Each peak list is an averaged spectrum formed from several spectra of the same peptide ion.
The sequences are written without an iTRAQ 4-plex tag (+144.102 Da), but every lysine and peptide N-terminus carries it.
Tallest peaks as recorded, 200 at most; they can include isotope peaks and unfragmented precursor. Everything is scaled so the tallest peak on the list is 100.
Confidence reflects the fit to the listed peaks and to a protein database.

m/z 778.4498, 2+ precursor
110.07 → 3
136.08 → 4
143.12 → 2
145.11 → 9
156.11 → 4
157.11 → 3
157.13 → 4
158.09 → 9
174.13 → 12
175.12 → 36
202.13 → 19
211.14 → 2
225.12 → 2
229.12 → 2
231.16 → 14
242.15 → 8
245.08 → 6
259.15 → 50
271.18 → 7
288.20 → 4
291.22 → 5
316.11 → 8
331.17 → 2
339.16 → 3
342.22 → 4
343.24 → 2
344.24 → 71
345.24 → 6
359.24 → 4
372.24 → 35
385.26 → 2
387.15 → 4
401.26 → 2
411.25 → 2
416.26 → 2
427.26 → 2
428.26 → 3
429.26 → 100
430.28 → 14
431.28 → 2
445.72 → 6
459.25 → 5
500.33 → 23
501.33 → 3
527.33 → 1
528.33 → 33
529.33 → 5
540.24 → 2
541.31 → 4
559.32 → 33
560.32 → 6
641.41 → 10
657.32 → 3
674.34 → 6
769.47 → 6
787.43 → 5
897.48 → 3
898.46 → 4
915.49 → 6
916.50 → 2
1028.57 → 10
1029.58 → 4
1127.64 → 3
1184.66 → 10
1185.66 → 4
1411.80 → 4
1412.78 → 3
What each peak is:
- b4+, 429.26
- a3+, 344.24
- b2+, 259.15
- y1+, 175.12
- b3+, 372.24
- y5+, 559.32
- b5+, 528.33
- a5+, 500.33
- b1+, 202.13
- a2+, 231.16
- a1+, 174.13
- y9+, 1028.57
- y11+, 1184.66
- b6+, 641.41
- y1-NH3+, 158.09
- intact tag, 145.11
- internal-DEA, 316.11
- internal-IQ, 242.15
- y2-NH3+, 271.18
- y8+, 915.49
- y5+ iso1, 560.32
- internal-DE, 245.08
- y6+, 674.34
- b7+, 769.47
- a3+ iso1, 345.24
- b5+ iso1, 529.33
- y7+, 787.43
- y11+ iso1, 1185.66
- y9+ iso1, 1029.58
- y8-NH3+, 898.46
- internal-DEAA, 387.15
- y3+, 359.24
- y5-H2O+, 541.31
- y2+, 288.20
- y8-H2O+, 897.48
- y10+, 1127.64
- a5+ iso1, 501.33
- y6-NH3+, 657.32
- y1-H2O+, 157.11
- y8+ iso1, 916.50
- a4+, 401.26
- b4-H2O+, 411.25
Likeliest peptide: GGIGVIQIDEAALR [0.99]
Elemental formula: C65[13C]3H118N19[15N]O21; Theoretical neutral mass: 1554.8851 Da; Intensity explained: 88%; Backbone bonds with an ion: 12 of 13

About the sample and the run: The biological material was derived from Arabidopsis thaliana. Ion dissociation was performed by HCD.